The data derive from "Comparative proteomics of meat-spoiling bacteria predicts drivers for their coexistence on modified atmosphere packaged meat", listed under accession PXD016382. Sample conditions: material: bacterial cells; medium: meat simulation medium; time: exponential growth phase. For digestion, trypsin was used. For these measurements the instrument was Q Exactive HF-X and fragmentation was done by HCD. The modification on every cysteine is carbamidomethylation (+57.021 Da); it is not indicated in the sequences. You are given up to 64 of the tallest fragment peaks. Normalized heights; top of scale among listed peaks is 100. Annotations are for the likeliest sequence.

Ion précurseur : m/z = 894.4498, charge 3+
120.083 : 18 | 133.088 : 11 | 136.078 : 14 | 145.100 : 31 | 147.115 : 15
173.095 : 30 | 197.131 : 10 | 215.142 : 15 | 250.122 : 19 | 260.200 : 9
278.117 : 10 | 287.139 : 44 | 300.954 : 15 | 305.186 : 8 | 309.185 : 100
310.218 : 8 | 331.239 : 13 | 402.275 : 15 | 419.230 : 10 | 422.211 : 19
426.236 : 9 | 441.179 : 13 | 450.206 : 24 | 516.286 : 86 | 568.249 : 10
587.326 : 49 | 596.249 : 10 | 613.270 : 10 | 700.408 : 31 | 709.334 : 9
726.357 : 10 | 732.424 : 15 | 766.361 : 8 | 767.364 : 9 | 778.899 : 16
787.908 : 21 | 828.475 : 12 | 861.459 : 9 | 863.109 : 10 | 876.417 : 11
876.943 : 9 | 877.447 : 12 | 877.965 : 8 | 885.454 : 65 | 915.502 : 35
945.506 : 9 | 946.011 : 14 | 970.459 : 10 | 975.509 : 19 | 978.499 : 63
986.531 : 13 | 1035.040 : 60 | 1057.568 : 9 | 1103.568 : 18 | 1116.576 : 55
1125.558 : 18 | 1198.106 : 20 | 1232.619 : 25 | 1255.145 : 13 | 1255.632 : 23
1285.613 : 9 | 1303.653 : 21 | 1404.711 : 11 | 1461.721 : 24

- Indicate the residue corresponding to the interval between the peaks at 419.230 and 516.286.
  Gap of 97.056 observed, consistent with residue mass 97.053 for proline (P).

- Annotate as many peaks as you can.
  147.115: y1
305.186: y3
419.230: y4
516.286: y5
587.326: y6
700.408: y7
828.475: y8
915.502: y9
986.531: y10
1057.568: y11
778.899: y16^2
885.454: y18^2
978.499: y19^2
1035.040: y20^2
1116.576: y21^2
1198.106: y22^2
173.095: b2
287.139: b3
450.206: b4
613.270: b5
726.357: b6
1125.558: b9
876.943: y18-NH3^2
596.249: b5-NH3
709.334: b6-NH3
145.100: a2
422.211: a4
250.122: internal-NY-CO
278.117: internal-NY
136.078: imm Y
877.447: y18-NH3^2 isotope

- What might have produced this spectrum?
  TANYYLWGRPDTGEAASQLAPNSAK
Estimated confidence: 99%
Close rivals: nothing close

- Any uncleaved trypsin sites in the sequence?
  Missed sites: 0.

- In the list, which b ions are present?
  b2, b3, b4, b5, b6 and b9.